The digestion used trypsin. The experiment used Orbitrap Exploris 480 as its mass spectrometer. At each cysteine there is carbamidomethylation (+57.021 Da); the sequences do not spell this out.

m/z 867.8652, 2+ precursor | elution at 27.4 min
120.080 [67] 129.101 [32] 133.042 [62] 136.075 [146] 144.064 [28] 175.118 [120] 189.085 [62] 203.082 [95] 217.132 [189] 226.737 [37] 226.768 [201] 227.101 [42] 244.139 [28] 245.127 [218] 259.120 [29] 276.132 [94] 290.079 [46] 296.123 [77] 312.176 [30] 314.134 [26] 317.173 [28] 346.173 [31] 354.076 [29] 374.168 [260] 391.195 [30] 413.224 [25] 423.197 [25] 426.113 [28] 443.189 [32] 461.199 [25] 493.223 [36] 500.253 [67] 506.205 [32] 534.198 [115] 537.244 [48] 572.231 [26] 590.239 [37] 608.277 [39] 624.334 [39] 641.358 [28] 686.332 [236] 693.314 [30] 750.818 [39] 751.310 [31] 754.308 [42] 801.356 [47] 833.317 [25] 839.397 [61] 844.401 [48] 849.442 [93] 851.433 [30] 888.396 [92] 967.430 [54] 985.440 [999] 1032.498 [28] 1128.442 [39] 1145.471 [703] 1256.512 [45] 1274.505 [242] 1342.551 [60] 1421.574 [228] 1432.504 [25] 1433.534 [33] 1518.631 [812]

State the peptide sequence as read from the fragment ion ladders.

Since the precursor at m/z 867.8652 has charge 2+, its neutral mass is 1733.716 Da.

Reading from the C-terminal end, the y series starts at water plus a proton (19.018):
y1 175.118: +156.100 = R
y2 312.176: +137.058 = H
y3 413.224: +101.048 = T
y4 500.253: +87.029 = S
y5 686.332: +186.079 = W
y6 801.356: +115.024 = D
y7 888.396: +87.040 = S
y8 985.440: +97.044 = P
y9 1145.471: +160.031 = C(+57.02)
y10 1274.505: +129.034 = E
y11 1421.574: +147.069 = F
y12 1518.631: +97.057 = P
Difference between MH+ and the last y ion: 216.09 = a gap (could be D + T, or E + S, in either order)

b series, N-terminal end first, starting from the mass of a proton (1.007):
b ion 314.134: +313.127 = an open gap
b ion 461.199: +147.065 = F
b ion 590.239: +129.040 = E

Reading, N- to C-terminus: {216.09}PFECPSDWSTHR (unresolved stretches are given as masses).

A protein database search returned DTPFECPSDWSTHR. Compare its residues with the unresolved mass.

DT accounts for the 216.09 gap (calc. 216.075).
Its calculated mass is 1733.710 Da, and the precursor gives 1733.716.

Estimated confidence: 0.99
Fragment matches:
F immonium: 120.080
C(cam) immonium: 133.042
y1: 175.118
a2: 189.085
int(PF-CO): 217.132
int(PF): 245.127
int(EC): 290.079
b3-H2O: 296.123
y2: 312.176
b3: 314.134
int(TPF): 346.173
int(PFE): 374.168
y3: 413.224
b4-H2O: 443.189
b4: 461.199
y8++: 493.223
y4: 500.253
int(PFEC): 534.198
b5-H2O: 572.231
b5: 590.239
y5: 686.332
y12-H2O++: 750.818
y12-NH3++: 751.310
y6: 801.356
y7: 888.396
y8-H2O: 967.430
y8: 985.440
y9-NH3: 1128.442
y9: 1145.471
y10-H2O: 1256.512
y10: 1274.505
y11: 1421.574
y12: 1518.631